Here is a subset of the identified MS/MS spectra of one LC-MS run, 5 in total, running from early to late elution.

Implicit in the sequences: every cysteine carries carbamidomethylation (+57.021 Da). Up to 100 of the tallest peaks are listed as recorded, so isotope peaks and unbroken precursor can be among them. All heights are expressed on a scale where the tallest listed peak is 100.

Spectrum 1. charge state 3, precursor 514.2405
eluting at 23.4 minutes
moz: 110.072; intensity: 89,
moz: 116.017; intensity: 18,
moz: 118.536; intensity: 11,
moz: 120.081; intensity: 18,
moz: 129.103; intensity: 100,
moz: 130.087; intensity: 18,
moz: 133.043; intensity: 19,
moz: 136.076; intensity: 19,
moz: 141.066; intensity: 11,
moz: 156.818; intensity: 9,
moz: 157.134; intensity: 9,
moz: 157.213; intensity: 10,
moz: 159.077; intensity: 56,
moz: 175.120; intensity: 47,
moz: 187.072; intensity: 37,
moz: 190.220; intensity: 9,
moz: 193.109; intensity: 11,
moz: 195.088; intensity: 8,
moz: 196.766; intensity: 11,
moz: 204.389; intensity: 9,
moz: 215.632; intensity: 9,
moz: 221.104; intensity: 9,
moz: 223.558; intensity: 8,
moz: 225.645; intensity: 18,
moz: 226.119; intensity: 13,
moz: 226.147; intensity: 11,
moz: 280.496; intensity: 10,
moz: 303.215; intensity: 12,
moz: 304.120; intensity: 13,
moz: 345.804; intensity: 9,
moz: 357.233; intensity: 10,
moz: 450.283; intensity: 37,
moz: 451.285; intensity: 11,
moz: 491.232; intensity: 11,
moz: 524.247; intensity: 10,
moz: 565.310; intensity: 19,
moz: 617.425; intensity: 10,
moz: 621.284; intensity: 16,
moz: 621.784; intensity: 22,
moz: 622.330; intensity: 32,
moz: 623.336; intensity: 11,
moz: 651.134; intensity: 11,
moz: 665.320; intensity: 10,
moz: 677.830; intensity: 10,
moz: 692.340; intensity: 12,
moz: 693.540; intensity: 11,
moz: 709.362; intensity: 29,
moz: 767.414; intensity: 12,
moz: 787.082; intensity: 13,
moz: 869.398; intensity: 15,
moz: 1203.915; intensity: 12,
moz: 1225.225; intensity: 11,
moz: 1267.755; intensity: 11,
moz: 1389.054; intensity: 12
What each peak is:
| m/z | ion |
|---|---|
| 175.12 | y1 +R |
| 303.22 | y2 +K |
| 450.28 | y3 +F |
| 225.65 | y3^2 |
| 565.31 | y4 +D |
| 622.33 | y5 +G |
| 709.36 | y6 +S |
| 869.40 | y7 +C |
| 621.28 | y10^2 +KDE |
| 677.83 | y11^2 +L |
| 187.07 | b2 +DA |
| 692.34 | y6-NH3 |
| 159.08 | a2 |
| 120.08 | imm. F |
| 133.04 | imm. C(cam) |
| 226.15 | y3^2 M+1 |
| 451.29 | y3 M+1 |
| 621.78 | y10^2 M+1 |
| 623.34 | y5 M+1 |
Match: DALKDECSGDFKR (prob. 0.99)
Precursor error: +0.6 ppm
Cleavages seen: 9 of 12

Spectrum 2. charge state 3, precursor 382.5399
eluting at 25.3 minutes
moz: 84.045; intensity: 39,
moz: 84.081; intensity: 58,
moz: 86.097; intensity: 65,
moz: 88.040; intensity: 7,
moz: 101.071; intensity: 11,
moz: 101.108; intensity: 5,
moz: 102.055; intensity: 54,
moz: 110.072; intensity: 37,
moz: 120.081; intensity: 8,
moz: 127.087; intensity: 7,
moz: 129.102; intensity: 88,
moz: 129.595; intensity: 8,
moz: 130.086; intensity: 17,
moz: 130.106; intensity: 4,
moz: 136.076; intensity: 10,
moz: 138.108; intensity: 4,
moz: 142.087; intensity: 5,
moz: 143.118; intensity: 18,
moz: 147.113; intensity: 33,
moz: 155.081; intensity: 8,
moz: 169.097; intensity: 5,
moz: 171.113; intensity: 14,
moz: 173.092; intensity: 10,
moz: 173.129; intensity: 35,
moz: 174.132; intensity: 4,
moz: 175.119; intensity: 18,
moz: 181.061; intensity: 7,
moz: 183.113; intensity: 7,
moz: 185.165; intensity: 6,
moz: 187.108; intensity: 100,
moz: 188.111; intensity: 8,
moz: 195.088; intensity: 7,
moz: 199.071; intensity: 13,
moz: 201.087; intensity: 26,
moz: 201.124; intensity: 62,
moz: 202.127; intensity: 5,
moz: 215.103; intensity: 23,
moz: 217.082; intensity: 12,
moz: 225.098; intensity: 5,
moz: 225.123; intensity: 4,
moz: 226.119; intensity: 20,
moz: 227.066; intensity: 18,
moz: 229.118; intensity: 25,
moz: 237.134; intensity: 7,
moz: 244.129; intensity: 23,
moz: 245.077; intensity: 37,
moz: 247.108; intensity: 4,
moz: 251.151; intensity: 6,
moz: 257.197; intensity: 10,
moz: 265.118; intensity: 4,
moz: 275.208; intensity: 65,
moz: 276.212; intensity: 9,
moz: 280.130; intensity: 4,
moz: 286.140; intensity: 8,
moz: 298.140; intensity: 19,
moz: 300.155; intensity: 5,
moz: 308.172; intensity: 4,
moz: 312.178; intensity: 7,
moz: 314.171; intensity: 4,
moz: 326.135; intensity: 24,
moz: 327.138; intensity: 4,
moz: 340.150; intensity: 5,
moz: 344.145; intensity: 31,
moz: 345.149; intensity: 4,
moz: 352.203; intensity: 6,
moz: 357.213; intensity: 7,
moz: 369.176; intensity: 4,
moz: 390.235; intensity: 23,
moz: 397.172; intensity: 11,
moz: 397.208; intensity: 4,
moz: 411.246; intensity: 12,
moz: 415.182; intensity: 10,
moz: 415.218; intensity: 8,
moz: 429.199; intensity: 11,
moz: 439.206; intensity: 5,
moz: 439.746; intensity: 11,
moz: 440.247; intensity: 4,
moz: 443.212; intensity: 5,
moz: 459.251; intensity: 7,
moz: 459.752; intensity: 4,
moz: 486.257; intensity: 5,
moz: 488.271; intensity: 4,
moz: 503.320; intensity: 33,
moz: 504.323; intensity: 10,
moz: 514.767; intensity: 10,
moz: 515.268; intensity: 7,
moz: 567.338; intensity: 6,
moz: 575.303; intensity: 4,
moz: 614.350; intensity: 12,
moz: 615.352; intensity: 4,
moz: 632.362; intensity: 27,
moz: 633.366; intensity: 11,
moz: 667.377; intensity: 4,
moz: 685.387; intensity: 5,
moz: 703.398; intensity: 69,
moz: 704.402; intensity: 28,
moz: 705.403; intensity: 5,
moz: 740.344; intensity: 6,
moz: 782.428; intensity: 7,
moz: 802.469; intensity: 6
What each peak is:
| m/z | ion |
|---|---|
| 147.11 | y1 +K |
| 275.21 | y2 +K |
| 138.11 | y2^2 |
| 390.24 | y3 +D |
| 503.32 | y4 +L |
| 632.36 | y5 +E |
| 703.40 | y6 +A |
| 352.20 | y6^2 |
| 802.47 | y7 +V |
| 459.25 | y8^2 +D |
| 229.12 | b2 +VE |
| 344.15 | b3 +D |
| 443.21 | b4 +V |
| 129.10 | y1-H2O |
| 130.09 | y1-NH3 |
| 257.20 | y2-H2O |
| 129.60 | y2-NH3^2 |
| 187.11 | y3-NH3^2 |
| 614.35 | y5-H2O |
| 308.17 | y5-NH3^2 |
| 685.39 | y6-H2O |
| 514.77 | y9-H2O^2 |
| 326.14 | b3-H2O |
| 201.12 | a2 |
| 415.22 | a4 |
| 143.12 | internal-VA-CO |
| 171.11 | internal-VA |
| 173.09 | internal-AE-CO |
| 201.09 | internal-AE |
| 215.10 | internal-DV |
| 217.08 | internal-ED-CO |
| 227.07 | internal-ED-H2O |
| 244.13 | internal-DK |
| 245.08 | internal-ED |
| 286.14 | internal-DVA |
| 300.16 | internal-VAE |
| 314.17 | internal-AEL |
| 357.21 | internal-LDK |
| 415.18 | internal-EDVA |
| 429.20 | internal-AELD |
| 486.26 | internal-ELDK |
| 84.05 | imm. E-H2O |
| 84.08 | imm. K-NH3 |
| 86.10 | imm. L/I |
| 88.04 | imm. D |
| 101.11 | imm. K |
| 102.06 | imm. E |
| 130.11 | y1-H2O M+1 |
| 202.13 | a2 M+1 |
| 276.21 | y2 M+1 |
| 327.14 | b3-H2O M+1 |
| 345.15 | b3 M+1 |
| 459.75 | y8^2 M+1 |
| 504.32 | y4 M+1 |
| 515.27 | y9-H2O^2 M+1 |
| 615.35 | y5-H2O M+1 |
| 633.37 | y5 M+1 |
| 704.40 | y6 M+1 |
| 705.40 | y6 M+2 |
Match: VEDVAELDKK (prob. 0.99)
Precursor error: +0.3 ppm
Cleavages seen: 8 of 9

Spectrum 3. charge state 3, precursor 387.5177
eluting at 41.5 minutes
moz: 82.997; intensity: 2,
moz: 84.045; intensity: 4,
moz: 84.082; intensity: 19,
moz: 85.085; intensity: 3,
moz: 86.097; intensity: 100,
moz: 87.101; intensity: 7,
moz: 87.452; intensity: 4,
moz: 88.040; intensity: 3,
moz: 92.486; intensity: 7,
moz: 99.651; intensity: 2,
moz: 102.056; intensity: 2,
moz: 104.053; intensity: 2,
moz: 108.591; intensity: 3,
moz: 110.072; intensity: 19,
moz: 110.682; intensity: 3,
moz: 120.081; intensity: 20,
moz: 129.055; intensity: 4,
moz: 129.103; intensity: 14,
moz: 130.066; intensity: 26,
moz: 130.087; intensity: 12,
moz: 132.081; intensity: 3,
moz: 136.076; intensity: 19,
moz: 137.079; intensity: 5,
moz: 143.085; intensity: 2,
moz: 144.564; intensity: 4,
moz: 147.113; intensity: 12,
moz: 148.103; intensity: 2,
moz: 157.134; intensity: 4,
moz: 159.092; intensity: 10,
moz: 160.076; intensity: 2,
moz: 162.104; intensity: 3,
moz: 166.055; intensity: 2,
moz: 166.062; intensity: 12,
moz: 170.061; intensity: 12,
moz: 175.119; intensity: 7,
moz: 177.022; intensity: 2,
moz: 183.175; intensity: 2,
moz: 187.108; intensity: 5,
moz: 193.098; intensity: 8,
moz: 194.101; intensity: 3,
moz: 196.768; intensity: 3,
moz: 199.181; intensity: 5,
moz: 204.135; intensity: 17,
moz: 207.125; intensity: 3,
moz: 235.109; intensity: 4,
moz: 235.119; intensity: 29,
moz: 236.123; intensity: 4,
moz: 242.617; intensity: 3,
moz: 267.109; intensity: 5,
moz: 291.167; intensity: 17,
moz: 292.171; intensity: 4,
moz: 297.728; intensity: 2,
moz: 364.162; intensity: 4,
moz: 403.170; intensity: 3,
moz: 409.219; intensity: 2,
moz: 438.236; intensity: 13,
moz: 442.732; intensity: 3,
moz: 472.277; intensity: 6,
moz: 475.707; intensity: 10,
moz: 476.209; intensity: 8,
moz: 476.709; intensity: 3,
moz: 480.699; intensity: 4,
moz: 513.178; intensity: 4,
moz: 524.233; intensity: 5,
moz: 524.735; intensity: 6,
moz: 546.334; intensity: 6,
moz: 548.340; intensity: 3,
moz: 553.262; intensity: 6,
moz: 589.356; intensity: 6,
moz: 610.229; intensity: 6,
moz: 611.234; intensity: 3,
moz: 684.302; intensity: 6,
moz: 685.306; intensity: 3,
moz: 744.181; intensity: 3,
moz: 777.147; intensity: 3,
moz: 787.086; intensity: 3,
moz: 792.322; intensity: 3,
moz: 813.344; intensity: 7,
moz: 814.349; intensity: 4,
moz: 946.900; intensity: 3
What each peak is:
| m/z | ion |
|---|---|
| 147.11 | y1 +K |
| 204.14 | y2 +G |
| 291.17 | y3 +S |
| 438.24 | y4 +F |
| 553.26 | y5 +D |
| 684.30 | y6 +M |
| 813.34 | y7 +E |
| 475.71 | y8^2 +H |
| 524.23 | y9^2 +P |
| 129.10 | y1-H2O |
| 130.09 | y1-NH3 |
| 187.11 | y2-NH3 |
| 207.13 | internal-PH-CO |
| 235.11 | internal-FS |
| 235.12 | internal-PH |
| 267.11 | internal-HE |
| 364.16 | internal-PHE |
| 513.18 | internal-HEMD |
| 610.23 | internal-PHEMD |
| 84.05 | imm. E-H2O |
| 84.08 | imm. K-NH3 |
| 86.10 | imm. L/I |
| 88.04 | imm. D |
| 102.06 | imm. E |
| 104.05 | imm. M |
| 110.07 | imm. H |
| 120.08 | imm. F |
| 85.09 | imm. K-NH3 M+1 |
| 87.10 | imm. L/I M+1 |
| 236.12 | internal-PH M+1 |
| 292.17 | y3 M+1 |
| 476.21 | y8^2 M+1 |
| 476.71 | y8^2 M+2 |
| 524.74 | y9^2 M+1 |
| 611.23 | internal-PHEMD M+1 |
| 685.31 | y6 M+1 |
| 814.35 | y7 M+1 |
Match: LPHEMDFSGK (prob. 0.99)
Precursor error: -1.7 ppm
Cleavages seen: 9 of 9

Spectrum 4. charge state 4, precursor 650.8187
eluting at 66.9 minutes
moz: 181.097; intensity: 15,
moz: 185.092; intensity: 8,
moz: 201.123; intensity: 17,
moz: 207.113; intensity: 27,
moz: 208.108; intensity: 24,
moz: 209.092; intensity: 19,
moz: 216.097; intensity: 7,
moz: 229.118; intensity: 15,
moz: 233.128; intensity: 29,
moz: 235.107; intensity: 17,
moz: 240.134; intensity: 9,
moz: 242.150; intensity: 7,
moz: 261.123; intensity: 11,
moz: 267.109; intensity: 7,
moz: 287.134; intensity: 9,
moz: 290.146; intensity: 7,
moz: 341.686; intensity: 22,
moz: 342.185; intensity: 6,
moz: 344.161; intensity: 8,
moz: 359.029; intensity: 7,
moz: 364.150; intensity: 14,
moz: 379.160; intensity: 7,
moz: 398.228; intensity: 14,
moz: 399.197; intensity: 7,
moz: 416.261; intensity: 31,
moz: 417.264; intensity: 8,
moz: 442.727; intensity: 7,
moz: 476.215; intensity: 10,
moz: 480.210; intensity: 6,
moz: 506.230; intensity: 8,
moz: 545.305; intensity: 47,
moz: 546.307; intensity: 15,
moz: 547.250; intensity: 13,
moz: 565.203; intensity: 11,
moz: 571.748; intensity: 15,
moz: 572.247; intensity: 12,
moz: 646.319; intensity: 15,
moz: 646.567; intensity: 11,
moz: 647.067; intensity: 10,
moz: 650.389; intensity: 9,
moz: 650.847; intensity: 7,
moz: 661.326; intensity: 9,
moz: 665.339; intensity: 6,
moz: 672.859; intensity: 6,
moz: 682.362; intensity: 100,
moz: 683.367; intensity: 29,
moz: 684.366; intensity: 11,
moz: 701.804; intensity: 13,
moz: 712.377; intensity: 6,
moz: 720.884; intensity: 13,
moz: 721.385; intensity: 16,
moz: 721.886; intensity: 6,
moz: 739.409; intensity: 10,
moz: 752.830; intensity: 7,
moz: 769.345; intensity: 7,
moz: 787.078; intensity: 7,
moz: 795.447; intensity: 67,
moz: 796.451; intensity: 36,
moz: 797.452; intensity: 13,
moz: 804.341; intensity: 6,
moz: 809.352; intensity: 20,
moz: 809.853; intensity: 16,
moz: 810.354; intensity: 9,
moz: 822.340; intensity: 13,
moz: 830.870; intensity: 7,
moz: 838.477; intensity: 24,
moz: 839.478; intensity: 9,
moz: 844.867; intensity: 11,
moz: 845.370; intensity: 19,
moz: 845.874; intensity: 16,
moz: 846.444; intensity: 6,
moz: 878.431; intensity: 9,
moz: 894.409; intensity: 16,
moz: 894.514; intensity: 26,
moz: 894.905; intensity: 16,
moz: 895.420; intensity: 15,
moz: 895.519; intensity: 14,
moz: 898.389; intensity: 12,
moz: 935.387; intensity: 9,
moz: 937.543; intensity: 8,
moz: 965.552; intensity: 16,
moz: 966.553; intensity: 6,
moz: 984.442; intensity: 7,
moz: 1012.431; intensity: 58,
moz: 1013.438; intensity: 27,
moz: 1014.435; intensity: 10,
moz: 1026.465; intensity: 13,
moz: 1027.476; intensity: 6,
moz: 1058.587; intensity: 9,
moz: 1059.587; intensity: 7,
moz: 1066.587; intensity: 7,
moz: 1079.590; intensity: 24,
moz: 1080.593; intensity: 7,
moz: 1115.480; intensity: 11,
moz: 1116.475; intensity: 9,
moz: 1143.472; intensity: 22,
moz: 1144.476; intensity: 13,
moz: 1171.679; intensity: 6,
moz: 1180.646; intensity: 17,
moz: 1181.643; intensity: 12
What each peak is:
| m/z | ion |
|---|---|
| 416.26 | y3 +IQR |
| 545.31 | y4 +E |
| 682.36 | y5 +H |
| 341.69 | y5^2 |
| 795.45 | y6 +I |
| 398.23 | y6^2 |
| 894.51 | y7 +V |
| 965.55 | y8 +A |
| 1079.59 | y9 +N |
| 1180.65 | y10 +T |
| 720.88 | y12^2 +PY |
| 665.34 | y5-NH3 |
| 712.38 | y12-NH3^2 |
| 208.11 | b2-H2O |
| 209.09 | b2-NH3 |
| 769.35 | b7-NH3 |
| 898.39 | b8-NH3 |
| 1012.43 | b9-NH3 |
| 506.23 | b9-H2O^2 |
| 1143.47 | b10-NH3 |
| 571.75 | b10-H2O^2 |
| 701.80 | b12-H2O^2 |
| 752.83 | b13-NH3^2 |
| 809.35 | b14-H2O^2 |
| 844.87 | b15-H2O^2 |
| 845.37 | b15-NH3^2 |
| 894.41 | b16-H2O^2 |
| 646.32 | parent-H2O^4 |
| 646.57 | parent-NH3^4 |
| 185.09 | internal-PS |
| 216.10 | internal-TN |
| 233.13 | internal-PY-CO |
| 242.15 | internal-IQ |
| 261.12 | internal-PY |
| 267.11 | internal-HE |
| 287.13 | internal-TNA |
| 379.16 | internal-YTN |
| 476.22 | internal-PYTN |
| 547.25 | internal-PYTNA |
| 342.19 | y5^2 M+1 |
| 417.26 | y3 M+1 |
| 546.31 | y4 M+1 |
| 572.25 | b10-H2O^2 M+1 |
| 683.37 | y5 M+1 |
| 684.37 | y5 M+2 |
| 721.39 | y12^2 M+1 |
| 721.89 | y12^2 M+2 |
| 796.45 | y6 M+1 |
| 797.45 | y6 M+2 |
| 809.85 | b14-H2O^2 M+1 |
| 810.35 | b14-H2O^2 M+2 |
| 845.87 | b15-NH3^2 M+1 |
| 894.91 | b16-H2O^2 M+1 |
| 895.52 | y7 M+1 |
| 966.55 | y8 M+1 |
| 1013.44 | b9-NH3 M+1 |
| 1014.44 | b9-NH3 M+2 |
| 1080.59 | y9 M+1 |
| 1144.48 | b10-NH3 M+1 |
| 1181.64 | y10 M+1 |
Match: QPSTTDRENMPYTNAVIHEIQR (prob. 0.90)
Precursor error: +0.3 ppm
Cleavages seen: 9 of 21

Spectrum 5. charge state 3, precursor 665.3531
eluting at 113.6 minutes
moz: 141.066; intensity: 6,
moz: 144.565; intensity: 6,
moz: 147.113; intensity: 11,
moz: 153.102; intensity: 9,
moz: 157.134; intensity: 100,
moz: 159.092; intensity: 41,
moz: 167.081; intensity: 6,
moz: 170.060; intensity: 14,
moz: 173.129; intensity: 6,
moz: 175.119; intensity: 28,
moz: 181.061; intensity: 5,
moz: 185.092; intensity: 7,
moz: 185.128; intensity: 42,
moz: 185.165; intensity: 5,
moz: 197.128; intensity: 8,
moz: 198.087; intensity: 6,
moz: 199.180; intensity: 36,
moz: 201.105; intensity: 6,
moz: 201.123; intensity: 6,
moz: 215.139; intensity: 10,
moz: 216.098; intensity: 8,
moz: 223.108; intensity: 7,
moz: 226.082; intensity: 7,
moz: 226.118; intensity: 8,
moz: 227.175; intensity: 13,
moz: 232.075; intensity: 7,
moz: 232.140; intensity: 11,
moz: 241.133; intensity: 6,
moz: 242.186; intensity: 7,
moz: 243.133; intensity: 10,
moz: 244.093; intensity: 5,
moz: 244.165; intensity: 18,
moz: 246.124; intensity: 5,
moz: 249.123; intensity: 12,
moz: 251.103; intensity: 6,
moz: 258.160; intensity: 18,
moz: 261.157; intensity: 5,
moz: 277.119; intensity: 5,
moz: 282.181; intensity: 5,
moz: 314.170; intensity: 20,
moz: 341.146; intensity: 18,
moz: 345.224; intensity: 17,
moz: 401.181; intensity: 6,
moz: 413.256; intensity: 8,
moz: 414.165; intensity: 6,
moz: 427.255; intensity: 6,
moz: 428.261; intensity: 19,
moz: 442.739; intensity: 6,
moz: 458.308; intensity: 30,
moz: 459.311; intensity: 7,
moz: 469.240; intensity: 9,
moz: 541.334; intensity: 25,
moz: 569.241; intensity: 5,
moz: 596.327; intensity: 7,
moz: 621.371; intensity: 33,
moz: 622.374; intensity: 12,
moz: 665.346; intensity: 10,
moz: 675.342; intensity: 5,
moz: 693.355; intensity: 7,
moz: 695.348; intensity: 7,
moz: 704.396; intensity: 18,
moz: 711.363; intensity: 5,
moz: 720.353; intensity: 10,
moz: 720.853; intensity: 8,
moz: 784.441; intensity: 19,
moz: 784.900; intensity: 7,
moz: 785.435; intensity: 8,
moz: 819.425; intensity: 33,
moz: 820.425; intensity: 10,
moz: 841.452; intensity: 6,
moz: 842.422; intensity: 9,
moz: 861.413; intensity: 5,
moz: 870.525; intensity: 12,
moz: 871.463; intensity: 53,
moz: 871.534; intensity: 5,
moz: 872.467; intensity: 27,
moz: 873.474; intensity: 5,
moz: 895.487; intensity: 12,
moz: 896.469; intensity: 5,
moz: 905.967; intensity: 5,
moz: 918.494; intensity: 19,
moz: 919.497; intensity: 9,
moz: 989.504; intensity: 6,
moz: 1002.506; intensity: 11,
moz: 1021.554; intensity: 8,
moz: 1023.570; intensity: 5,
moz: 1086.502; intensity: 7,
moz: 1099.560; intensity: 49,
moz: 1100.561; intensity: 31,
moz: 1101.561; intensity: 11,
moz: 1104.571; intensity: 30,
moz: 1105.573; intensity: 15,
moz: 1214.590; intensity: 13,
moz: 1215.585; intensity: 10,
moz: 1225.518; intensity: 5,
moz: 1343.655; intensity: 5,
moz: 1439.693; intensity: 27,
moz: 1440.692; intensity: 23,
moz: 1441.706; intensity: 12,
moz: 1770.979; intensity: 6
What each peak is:
| m/z | ion |
|---|---|
| 175.12 | y1 +R |
| 232.14 | y2 +G |
| 345.22 | y3 +L |
| 458.31 | y4 +L |
| 621.37 | y5 +Y |
| 784.44 | y6 +Y |
| 871.46 | y7 +S |
| 1002.51 | y8 +M |
| 1099.56 | y9 +P |
| 1214.59 | y10 +D |
| 1439.69 | y12 +PQ |
| 720.35 | y12^2 |
| 185.13 | b2 +AI |
| 314.17 | b3 +E |
| 427.26 | b4 +L |
| 895.49 | b8 |
| 157.13 | a2 |
| 199.18 | internal-LL-CO |
| 215.14 | internal-IE-CO |
| 216.10 | internal-QD-CO |
| 223.11 | internal-SY-CO |
| 226.12 | internal-PQ |
| 227.18 | internal-LL |
| 242.19 | internal-LK |
| 243.13 | internal-IE |
| 244.09 | internal-QD |
| 251.10 | internal-SY |
| 341.15 | internal-PQD |
| 414.17 | internal-SYY |
| 469.24 | internal-KPQD |
| 569.24 | internal-PQDPM |
| 459.31 | y4 M+1 |
| 622.37 | y5 M+1 |
| 720.85 | y12^2 M+1 |
| 872.47 | y7 M+1 |
| 873.47 | y7 M+2 |
| 1100.56 | y9 M+1 |
| 1101.56 | y9 M+2 |
| 1215.59 | y10 M+1 |
| 1440.69 | y12 M+1 |
| 1441.71 | y12 M+2 |
Match: AIELKPQDPMSYYLLGR (prob. 0.99)
Precursor error: +1.6 ppm
Cleavages seen: 14 of 16

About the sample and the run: Material from Dicentrarchus labrax was analysed. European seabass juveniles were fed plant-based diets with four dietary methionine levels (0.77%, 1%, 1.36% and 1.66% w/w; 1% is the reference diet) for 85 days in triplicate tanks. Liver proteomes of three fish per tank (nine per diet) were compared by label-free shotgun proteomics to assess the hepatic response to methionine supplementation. Enzymatic digestion was performed using trypsin. Measured on Q Exactive.